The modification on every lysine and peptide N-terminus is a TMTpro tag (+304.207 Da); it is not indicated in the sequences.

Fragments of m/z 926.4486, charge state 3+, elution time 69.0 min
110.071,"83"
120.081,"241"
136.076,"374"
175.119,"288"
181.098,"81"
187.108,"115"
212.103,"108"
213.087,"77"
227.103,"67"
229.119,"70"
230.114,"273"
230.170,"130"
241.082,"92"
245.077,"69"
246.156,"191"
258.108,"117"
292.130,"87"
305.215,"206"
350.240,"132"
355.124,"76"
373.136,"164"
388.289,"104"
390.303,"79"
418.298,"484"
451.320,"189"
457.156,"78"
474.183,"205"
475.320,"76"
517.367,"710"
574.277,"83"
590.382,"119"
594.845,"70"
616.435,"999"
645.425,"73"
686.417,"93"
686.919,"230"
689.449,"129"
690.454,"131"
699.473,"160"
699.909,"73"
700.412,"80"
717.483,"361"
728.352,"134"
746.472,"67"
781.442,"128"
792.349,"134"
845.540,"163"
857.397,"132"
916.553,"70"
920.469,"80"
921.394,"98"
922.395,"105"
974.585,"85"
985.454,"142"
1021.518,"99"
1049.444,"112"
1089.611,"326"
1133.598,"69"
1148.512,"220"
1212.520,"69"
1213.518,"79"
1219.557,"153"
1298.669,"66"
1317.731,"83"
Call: LVVTQEDVELAYQEAM(ox)M(ox)NMAR - 40%; else LVVTQEDVELAYQEAM(ox)MNM(ox)AR - 30%; else LVVTQEDVELAYQEAMM(ox)NM(ox)AR - 25%
Localization is not certain.
Taxon: Homo sapiens
Precursor neutral mass: 2776.324 Da
Ions assigned under the best match: 136.076 (immonium Y) | 175.119 (y_1) | 212.103 (TQ-H2O internal) | 229.119 (VE internal) | 230.114 (TQ internal) | 245.077 (ED internal) | 246.156 (y_2) | 258.108 (QE internal) | 292.130 (YQ internal) | 305.215 (cleaved tag) | 355.124 (QED-H2O internal) | 373.136 (QED internal) | 390.303 (a_1) | 418.298 (b_1) | 474.183 (TQED internal) | 517.367 (b_2) | 574.277 (y_5-CH4SO) | 616.435 (b_3) | 699.473 (b_4-H2O) | 717.483 (b_4) | 792.349 (y_7-CH4SO) | 845.540 (b_5) | 921.394 (y_8-CH4SO) | 922.395 (y_8-CH4SO isotope) | 974.585 (b_6) | 1049.444 (y_9-CH4SO) | 1089.611 (b_7) | 1212.520 (y_10-CH4SO) | 1213.518 (y_10-CH4SO isotope) | 1317.731 (b_9)

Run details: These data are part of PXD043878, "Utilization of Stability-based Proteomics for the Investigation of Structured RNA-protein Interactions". Derived from Homo sapiens. Sample details: strain: LNCaP; material: nuclear lysate. Proteins were proteolysed with trypsin. Fragmentation was carried out by HCD, with Orbitrap Exploris 480 as the instrument.